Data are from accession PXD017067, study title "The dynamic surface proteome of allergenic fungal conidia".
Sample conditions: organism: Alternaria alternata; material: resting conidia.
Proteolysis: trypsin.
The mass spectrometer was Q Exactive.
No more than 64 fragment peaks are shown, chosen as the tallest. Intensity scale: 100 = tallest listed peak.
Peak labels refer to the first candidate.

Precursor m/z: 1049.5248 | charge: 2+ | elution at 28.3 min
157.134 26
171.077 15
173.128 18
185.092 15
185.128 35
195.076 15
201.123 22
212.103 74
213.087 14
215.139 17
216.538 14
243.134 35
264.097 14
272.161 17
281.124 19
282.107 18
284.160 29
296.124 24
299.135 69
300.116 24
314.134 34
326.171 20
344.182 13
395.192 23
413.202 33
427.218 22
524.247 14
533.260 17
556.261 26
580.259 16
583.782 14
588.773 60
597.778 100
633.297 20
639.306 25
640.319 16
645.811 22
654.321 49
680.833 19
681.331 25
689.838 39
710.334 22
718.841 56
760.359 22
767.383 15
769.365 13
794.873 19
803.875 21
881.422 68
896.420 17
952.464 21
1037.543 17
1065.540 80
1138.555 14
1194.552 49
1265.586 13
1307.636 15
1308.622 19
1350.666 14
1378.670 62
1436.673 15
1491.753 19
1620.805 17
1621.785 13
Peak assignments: [(185.128, "b2"), (1065.540, "b10"), (1378.670, "b13"), (689.838, "b13^2+"), (1491.753, "b14"), (1620.805, "b15"), (272.161, "y3-H2O"), (680.833, "b13-H2O^2+"), (681.331, "b13-NH3^2+"), (896.420, "b17-NH3^2+"), (157.134, "a2"), (1037.543, "a10"), (1350.666, "a13"), (281.124, "int(PNS-H2O)"), (296.124, "int(PSE-H2O)"), (299.135, "int(PNS)"), (314.134, "int(PSE)"), (326.171, "int(IET-H2O)"), (344.182, "int(IET)"), (427.218, "int(PSEI)"), (556.261, "int(PSEIE)")]
Putative peptide: IAPNSPSRQNPSEIETSIAS
Probability correct: 55%